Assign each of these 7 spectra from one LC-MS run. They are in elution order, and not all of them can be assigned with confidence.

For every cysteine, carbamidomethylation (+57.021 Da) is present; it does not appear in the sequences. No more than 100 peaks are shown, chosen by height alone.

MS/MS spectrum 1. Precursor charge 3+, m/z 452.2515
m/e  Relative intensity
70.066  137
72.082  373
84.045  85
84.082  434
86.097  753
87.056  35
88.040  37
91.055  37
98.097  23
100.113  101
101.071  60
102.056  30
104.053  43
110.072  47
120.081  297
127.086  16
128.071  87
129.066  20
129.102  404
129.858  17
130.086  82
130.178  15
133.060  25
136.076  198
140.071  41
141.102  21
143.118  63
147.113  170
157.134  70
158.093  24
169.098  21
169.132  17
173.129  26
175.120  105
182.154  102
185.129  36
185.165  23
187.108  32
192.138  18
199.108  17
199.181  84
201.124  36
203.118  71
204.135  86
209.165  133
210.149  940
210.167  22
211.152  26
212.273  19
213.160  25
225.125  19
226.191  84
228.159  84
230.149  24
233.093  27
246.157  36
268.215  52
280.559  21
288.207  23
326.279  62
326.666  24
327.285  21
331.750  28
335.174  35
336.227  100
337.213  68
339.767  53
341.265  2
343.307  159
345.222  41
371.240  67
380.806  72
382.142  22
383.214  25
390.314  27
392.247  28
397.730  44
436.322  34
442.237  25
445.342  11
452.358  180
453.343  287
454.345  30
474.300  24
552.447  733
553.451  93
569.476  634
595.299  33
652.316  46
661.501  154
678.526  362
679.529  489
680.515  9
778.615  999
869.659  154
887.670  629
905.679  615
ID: none found
Observed mass: 1353.733 Da

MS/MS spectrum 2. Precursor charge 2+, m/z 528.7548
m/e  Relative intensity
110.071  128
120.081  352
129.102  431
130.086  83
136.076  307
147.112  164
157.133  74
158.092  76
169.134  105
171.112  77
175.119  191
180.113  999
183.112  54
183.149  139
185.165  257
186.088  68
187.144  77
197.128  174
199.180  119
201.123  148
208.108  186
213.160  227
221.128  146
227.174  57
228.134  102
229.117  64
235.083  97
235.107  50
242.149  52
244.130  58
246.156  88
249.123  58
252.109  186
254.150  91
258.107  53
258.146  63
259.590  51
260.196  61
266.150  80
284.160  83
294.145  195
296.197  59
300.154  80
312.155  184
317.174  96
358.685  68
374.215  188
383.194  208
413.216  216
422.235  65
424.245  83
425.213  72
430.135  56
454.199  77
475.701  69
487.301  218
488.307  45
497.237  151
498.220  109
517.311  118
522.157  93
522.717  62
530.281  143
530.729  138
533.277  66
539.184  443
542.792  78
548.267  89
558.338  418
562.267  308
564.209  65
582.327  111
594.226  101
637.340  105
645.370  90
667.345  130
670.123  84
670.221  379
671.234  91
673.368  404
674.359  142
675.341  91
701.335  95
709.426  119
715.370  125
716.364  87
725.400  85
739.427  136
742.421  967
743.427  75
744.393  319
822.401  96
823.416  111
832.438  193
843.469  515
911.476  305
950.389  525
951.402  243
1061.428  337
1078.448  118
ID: no confident match
Observed mass: 1055.495 Da

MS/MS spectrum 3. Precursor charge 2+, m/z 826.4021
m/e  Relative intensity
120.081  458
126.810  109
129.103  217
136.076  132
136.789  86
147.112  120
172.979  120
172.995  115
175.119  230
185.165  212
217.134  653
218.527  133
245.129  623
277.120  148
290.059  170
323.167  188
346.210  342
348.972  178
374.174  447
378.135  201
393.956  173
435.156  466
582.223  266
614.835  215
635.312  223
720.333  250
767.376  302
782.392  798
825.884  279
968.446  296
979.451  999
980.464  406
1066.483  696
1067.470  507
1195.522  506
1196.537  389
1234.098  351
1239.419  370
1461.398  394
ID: LVPFESPDSNYGQAK - high, 98%
Formula: C74H110N18O25 | Observed mass: 1650.790 Da
Assigned peaks: F immonium = 120.081, y1-H2O+ = 129.103, Y immonium = 136.076, y1+ = 147.112, a2+ = 185.165, y3+ = 346.210, int. PFE = 374.174, y13++ = 720.333, y7+ = 767.376, y9+ = 979.451, y10+ = 1066.483, y11+ = 1195.522

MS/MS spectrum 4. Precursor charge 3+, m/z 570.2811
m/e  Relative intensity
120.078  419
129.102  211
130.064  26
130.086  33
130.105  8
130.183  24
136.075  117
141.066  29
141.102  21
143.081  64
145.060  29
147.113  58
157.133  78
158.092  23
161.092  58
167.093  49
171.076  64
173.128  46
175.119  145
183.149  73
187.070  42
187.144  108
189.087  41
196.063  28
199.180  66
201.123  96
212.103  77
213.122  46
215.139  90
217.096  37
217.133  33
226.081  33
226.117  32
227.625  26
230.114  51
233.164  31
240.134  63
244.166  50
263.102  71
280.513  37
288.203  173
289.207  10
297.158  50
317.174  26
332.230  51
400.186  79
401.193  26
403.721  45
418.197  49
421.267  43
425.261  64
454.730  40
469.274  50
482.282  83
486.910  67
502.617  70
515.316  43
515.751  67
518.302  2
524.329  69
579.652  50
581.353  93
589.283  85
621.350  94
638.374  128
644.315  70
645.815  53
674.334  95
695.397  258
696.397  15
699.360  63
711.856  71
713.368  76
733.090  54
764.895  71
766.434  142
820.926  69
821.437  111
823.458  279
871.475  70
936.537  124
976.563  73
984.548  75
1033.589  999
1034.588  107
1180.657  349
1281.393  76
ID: unassigned
Observed mass: 1707.821 Da

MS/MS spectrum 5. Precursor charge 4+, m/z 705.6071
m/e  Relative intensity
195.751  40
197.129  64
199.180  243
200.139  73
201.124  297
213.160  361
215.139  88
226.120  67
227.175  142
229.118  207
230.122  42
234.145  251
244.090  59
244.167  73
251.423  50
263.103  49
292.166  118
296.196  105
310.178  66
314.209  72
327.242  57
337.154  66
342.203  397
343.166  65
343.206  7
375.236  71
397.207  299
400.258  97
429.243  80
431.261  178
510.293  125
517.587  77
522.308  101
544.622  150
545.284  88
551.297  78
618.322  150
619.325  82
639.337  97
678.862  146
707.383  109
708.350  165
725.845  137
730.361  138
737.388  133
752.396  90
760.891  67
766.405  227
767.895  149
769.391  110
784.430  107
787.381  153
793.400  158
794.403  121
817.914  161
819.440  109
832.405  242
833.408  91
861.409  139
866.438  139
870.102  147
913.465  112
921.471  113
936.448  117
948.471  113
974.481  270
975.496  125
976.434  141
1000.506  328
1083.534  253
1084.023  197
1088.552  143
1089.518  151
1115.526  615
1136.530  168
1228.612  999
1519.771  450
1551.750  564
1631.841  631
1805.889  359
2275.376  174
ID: unassigned
Observed mass: 2818.399 Da

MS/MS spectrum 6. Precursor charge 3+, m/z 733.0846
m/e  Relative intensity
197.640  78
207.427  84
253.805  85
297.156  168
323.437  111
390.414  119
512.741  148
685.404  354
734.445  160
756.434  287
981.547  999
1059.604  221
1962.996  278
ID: LGIYFPLGEIIPQAPAQTIR - low, 60%
Observed mass: 2196.232 Da
Assigned peaks: int. PQA = 297.156, y6+ = 685.404, y7+ = 756.434, y9+ = 981.547

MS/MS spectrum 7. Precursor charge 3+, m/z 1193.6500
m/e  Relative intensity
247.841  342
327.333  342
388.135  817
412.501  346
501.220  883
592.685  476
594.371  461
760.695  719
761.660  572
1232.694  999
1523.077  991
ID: [Acetyl]-SEEIISFTNPALGPLPTKAPQLPSNVLDLFSLK - low, 60%
Observed mass: 3577.928 Da
Assigned peaks: b3+ = 388.135, b4+ = 501.220, y11+ = 1232.694

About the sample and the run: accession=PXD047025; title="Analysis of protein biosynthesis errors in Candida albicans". Organism of origin: Candida albicans. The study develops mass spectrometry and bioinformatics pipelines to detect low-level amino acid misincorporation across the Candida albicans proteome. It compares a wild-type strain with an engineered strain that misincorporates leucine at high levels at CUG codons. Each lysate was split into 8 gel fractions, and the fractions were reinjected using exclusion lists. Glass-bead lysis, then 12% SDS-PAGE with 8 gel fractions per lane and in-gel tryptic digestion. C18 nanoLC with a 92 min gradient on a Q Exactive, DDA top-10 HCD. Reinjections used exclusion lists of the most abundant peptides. Sample details: strain: T0; genotype: wild type; material: cells; medium: YPD; time: exponential phase (OD 1.0-1.5). The digesting enzyme was trypsin. Spectra were acquired on Q Exactive.